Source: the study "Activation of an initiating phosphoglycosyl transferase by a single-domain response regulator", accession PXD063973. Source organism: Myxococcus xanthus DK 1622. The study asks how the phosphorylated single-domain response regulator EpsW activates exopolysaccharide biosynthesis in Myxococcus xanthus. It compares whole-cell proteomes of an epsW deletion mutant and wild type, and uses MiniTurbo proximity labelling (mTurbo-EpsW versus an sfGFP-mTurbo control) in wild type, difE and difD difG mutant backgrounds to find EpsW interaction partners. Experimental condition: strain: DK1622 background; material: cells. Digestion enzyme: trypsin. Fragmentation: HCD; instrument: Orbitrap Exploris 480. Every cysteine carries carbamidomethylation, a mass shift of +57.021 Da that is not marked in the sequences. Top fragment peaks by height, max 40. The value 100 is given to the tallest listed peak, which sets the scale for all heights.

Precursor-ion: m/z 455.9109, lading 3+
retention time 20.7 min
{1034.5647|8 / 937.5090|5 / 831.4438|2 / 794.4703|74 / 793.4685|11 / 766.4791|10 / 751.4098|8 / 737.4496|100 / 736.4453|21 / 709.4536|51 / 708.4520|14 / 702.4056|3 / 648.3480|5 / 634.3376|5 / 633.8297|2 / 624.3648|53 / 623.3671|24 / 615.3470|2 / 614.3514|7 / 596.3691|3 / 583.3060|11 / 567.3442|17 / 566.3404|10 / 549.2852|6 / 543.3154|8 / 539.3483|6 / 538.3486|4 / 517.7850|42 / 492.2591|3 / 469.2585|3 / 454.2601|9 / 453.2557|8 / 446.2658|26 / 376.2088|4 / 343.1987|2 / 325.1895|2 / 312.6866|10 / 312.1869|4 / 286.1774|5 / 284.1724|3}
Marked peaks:
m/z 446.27: y4
m/z 543.32: y5 +P
m/z 614.35: y6 +A
m/z 751.41: y7 +H
m/z 376.21: y7^2
m/z 937.51: y9 +SV
m/z 469.26: y9^2
m/z 1034.56: y10 +P
m/z 517.79: y10^2
m/z 583.31: y11^2 +M
m/z 633.83: y12^2 +T
m/z 492.26: PSVHA internal
Call: VTMPSVHAPLEGK 99%
Monoisotopic mass: 1364.7122 Da; Precursor error: -1.0 ppm; Share of listed intensity explained: 22%; Backbone bonds with an ion: 8 of 12; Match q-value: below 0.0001; Protein match: Cobalt-zinc-cadmium resistance protein (MXAN_7438, Q1CVN0); Species: Myxococcus xanthus; Measured neutral mass: 1364.711 Da